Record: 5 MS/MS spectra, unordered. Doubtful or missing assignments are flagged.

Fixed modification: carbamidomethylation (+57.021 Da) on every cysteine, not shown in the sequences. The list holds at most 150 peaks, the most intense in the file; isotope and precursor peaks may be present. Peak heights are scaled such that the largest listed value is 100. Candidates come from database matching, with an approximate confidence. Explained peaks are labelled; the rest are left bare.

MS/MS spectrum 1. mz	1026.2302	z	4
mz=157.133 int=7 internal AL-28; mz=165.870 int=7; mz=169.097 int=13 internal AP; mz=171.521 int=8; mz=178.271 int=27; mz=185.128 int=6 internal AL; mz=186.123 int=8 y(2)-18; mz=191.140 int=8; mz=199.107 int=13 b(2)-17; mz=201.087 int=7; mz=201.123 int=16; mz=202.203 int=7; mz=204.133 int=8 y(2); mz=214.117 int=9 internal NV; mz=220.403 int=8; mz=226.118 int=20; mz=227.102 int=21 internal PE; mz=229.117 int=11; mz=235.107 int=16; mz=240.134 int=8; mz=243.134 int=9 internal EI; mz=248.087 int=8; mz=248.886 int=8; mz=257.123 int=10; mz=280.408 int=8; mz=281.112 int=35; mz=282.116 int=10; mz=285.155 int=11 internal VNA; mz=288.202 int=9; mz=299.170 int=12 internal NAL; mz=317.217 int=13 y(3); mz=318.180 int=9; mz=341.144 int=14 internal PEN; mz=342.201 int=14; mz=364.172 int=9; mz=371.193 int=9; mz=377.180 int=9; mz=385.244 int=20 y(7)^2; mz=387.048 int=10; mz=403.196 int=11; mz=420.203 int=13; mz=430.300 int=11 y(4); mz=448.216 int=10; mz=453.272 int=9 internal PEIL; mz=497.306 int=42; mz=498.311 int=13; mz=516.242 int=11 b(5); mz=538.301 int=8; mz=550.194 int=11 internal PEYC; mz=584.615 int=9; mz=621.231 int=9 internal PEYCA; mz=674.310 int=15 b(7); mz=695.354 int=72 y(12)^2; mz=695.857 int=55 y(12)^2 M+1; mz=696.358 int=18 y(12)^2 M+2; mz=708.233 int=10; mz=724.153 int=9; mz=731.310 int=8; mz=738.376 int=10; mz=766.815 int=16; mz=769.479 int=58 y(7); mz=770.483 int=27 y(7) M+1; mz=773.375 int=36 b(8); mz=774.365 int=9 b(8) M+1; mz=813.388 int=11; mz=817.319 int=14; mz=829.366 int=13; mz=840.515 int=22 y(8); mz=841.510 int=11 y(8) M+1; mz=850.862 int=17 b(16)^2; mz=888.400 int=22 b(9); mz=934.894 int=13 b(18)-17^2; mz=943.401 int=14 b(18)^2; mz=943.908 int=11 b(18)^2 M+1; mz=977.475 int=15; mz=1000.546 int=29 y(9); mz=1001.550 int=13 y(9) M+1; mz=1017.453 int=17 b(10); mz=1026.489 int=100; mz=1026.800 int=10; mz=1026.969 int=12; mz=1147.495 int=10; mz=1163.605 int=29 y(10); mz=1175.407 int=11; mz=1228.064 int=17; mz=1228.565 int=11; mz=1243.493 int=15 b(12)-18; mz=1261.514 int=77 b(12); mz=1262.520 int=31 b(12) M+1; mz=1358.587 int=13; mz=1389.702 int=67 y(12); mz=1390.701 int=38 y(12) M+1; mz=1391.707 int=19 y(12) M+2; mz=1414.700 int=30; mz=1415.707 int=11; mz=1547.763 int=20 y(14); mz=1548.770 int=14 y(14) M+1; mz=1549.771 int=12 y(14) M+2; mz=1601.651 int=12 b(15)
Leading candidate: KSANDSAVDEEDPENVNALYS[Phospho]IIGTPEYCAPEILLGK, probability 85%; KSANDSAVDEEDPENVNALY[Phospho]SIIGTPEYCAPEILLGK, probability 5%
Localization is not certain.
Modifications: phosphorylation on S21 | Elemental formula: C174H274N43O67PS | Observed mass: 4100.892 Da

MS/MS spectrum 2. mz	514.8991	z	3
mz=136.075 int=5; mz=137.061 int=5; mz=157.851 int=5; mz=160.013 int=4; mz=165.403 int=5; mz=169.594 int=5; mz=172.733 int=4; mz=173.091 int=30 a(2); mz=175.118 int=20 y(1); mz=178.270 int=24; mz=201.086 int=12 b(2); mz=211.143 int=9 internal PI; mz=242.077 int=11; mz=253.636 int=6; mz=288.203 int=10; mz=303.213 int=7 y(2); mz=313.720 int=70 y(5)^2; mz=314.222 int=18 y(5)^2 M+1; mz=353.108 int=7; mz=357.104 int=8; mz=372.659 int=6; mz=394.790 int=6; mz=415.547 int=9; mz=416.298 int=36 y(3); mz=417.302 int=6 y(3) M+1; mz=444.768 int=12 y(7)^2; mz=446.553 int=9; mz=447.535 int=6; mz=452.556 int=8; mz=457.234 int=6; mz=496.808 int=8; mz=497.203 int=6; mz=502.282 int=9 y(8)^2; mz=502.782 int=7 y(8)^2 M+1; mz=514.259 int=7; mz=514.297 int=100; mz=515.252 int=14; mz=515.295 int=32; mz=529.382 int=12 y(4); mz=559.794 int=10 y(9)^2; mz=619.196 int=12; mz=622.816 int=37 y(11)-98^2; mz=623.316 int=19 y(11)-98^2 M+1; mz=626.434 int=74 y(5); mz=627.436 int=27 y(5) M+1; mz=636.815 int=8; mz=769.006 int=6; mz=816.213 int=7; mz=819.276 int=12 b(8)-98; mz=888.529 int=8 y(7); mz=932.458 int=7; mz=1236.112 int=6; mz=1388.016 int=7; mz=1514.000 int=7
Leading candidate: AES[Phospho]GDDFDPILKR, probability 99%
Modifications: phosphorylation on S3 | Elemental formula: C63H100N17O26P | Observed mass: 1541.675 Da

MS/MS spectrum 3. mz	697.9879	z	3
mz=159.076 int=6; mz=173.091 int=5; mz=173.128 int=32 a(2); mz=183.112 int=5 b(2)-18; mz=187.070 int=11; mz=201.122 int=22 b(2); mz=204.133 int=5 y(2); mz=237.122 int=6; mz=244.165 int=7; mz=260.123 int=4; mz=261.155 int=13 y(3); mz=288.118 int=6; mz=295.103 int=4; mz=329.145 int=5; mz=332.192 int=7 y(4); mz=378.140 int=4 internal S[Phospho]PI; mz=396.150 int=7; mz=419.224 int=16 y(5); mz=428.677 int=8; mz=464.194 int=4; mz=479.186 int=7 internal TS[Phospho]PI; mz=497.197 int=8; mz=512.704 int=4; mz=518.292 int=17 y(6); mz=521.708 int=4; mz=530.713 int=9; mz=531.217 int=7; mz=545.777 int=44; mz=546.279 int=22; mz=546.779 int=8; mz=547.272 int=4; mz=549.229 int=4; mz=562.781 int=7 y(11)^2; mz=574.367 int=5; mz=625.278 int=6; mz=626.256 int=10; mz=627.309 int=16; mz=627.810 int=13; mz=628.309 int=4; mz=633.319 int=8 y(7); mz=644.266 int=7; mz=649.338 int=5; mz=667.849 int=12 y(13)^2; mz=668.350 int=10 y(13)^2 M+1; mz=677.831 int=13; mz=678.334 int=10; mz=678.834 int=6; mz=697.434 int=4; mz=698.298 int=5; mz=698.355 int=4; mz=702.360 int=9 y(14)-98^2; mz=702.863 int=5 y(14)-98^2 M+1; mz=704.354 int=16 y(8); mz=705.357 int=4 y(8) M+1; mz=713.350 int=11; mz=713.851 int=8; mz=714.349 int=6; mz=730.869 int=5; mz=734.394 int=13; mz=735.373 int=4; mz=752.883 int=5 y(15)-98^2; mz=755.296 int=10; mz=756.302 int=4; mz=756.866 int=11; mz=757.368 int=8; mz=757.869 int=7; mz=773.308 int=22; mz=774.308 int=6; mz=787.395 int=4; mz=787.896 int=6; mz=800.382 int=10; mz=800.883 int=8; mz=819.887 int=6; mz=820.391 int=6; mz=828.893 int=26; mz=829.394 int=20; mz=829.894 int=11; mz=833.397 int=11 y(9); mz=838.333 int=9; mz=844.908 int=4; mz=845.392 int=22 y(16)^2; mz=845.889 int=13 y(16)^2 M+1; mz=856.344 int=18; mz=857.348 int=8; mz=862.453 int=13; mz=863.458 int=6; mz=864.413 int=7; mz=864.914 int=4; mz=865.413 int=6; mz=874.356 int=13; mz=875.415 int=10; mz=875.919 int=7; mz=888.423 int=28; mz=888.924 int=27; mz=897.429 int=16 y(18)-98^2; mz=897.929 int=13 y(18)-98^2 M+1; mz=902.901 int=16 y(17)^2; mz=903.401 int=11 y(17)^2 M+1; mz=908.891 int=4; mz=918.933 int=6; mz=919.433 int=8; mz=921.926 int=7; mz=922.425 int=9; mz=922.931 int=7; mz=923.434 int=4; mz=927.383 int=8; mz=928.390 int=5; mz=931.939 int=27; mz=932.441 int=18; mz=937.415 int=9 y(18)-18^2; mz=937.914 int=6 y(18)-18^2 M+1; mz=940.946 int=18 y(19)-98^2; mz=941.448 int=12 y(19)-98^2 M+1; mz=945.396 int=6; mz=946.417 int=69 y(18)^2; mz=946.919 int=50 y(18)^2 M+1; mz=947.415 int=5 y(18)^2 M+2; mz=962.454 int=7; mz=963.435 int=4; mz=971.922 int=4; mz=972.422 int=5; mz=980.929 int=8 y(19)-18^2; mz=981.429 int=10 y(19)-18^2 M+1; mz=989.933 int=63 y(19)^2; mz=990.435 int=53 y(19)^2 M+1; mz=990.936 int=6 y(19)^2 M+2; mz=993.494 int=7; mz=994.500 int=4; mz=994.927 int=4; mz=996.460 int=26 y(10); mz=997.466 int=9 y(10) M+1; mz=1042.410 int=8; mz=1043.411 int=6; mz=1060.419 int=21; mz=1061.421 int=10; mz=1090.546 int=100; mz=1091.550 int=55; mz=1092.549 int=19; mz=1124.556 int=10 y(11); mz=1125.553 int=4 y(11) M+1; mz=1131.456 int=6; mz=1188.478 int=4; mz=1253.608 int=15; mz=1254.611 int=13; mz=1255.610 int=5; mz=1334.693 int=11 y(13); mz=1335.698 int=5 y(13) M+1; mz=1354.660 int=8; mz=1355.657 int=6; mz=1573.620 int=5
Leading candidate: LSSDSTS[Phospho]PIKYEADVSAGGK, probability 98%
Modifications: phosphorylation on S7 | Elemental formula: C85H139N22O37P | Observed mass: 2090.942 Da

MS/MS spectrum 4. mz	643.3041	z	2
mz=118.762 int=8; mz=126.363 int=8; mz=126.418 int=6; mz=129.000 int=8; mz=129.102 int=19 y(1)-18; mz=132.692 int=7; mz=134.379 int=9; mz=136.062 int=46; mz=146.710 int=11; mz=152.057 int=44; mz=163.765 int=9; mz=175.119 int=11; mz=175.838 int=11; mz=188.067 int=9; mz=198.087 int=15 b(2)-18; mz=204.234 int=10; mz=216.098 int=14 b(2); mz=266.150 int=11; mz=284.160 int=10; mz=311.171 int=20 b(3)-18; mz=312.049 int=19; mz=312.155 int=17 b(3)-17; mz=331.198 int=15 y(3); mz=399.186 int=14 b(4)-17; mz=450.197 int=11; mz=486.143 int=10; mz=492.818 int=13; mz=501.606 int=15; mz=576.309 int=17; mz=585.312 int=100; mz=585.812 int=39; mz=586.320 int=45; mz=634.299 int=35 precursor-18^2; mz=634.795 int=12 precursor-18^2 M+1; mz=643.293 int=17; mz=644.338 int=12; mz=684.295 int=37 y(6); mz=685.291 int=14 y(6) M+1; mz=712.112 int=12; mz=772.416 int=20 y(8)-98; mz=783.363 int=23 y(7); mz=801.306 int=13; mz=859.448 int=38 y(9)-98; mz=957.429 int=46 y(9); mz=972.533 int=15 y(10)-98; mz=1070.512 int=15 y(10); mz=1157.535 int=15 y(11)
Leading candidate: QSISSVSVS[Phospho]PSK, probability 90%; QSISSVS[Phospho]VSPSK, probability 5%
Localization is not certain.
Modifications: phosphorylation on S9 | Elemental formula: C50H89N14O23P | Observed mass: 1284.594 Da

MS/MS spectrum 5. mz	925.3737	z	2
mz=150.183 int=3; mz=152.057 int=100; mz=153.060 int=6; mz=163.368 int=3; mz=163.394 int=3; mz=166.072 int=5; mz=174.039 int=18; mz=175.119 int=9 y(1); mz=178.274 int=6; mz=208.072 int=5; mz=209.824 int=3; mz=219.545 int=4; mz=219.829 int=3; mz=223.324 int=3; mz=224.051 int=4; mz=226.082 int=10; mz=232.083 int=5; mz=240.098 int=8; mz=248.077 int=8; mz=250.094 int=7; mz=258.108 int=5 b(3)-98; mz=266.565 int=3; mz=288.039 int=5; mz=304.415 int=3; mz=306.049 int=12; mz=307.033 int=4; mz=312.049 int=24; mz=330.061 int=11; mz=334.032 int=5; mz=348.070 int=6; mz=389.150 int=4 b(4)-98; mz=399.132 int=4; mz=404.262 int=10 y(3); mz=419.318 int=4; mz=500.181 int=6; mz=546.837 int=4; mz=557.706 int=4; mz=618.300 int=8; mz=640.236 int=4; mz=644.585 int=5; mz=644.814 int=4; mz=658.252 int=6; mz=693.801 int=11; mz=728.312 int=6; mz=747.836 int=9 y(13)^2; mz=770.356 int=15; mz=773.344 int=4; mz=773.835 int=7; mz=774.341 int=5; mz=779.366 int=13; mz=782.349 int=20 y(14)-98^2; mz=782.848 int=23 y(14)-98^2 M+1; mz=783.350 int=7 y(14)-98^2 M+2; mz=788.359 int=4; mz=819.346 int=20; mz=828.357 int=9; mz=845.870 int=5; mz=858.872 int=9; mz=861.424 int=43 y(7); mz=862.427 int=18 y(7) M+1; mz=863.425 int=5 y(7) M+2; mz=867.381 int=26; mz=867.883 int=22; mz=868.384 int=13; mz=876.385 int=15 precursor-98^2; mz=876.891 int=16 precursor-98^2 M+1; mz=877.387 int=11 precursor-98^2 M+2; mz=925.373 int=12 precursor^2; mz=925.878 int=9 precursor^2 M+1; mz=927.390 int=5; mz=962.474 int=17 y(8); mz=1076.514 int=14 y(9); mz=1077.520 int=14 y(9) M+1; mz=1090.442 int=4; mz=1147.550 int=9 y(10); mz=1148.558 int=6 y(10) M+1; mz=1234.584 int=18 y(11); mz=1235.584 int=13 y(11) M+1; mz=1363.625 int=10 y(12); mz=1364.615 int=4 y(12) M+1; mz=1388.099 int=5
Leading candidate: STS[Phospho]MESANTPNMDTKR, probability 70%; S[Phospho]TSMESANTPNMDTKR, probability 25%
Localization is not certain.
Observed mass: 1848.733 Da

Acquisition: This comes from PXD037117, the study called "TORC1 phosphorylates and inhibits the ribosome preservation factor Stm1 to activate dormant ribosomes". Species in the dataset: Saccharomyces cerevisiae and Homo sapiens. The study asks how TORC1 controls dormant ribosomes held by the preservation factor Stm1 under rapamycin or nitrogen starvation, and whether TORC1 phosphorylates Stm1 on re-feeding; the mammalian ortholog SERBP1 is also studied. Instrument = Orbitrap Fusion Lumos.